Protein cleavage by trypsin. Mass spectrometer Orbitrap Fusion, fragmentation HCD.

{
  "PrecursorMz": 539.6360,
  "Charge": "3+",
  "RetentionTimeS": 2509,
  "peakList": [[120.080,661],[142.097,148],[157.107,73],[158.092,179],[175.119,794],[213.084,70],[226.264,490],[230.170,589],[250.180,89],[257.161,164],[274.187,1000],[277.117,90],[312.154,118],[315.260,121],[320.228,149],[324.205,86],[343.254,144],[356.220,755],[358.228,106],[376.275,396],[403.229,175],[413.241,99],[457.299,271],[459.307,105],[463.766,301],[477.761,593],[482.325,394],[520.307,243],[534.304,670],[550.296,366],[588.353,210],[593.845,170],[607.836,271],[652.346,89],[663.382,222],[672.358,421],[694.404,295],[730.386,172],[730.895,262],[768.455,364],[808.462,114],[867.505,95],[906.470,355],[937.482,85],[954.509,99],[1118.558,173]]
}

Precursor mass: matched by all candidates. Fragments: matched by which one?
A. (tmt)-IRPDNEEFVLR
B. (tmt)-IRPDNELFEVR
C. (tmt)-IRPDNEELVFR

Best fit: B
Matched b and y fragment ions: 10 for A, 15 for B and 10 for C.

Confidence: firm
What each peak is: {"175.119": "y1", "274.187": "y2", "403.229": "y3", "550.296": "y4", "663.382": "y5", "906.470": "y7", "343.254": "b1", "250.180": "b2²⁺", "356.220": "b4²⁺", "413.241": "b5²⁺", "954.509": "b6", "477.761": "b6²⁺", "534.304": "b7²⁺", "607.836": "b8²⁺", "672.358": "b9²⁺", "157.107": "y1-H2O", "158.092": "y1-NH3", "257.161": "y2-NH3", "482.325": "b2-NH3", "694.404": "b4-NH3", "937.482": "b6-NH3", "315.260": "a1", "213.084": "internal PD", "277.117": "internal FE", "120.080": "imm F", "230.170": "whole tag"}